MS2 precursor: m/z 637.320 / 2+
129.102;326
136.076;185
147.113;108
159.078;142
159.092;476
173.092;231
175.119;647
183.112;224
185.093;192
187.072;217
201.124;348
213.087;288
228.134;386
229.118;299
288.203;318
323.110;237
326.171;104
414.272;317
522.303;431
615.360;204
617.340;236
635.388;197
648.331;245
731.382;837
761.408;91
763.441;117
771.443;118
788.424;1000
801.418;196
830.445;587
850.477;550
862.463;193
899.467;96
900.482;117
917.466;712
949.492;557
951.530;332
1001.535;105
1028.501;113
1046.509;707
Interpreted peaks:
175.119 → y1
228.134 → b3
288.203 → y2
788.424 → y7
917.466 → y8
1028.501 → y9-H2O
1046.509 → y9
Matches:
1. GAVEEGSENLLR: strong
Explained intensity: 30% | Bonds covered: 5 of 11 | Protein: Sucrose-phosphate synthase (LOC101055573, H9BYP6) | Protein positions: 1014-1025 | Observed mass: 1272.625 Da | Order not fixed by the main ion series: G1-V3, G6-L10

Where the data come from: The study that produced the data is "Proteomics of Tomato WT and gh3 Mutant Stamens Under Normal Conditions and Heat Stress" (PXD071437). The specimen is from Solanum lycopersicum. Experimental condition: strain: Micro-Tom; material: stamens from 10 mm floral buds. Protein cleavage by trypsin. Instrument used: Q Exactive.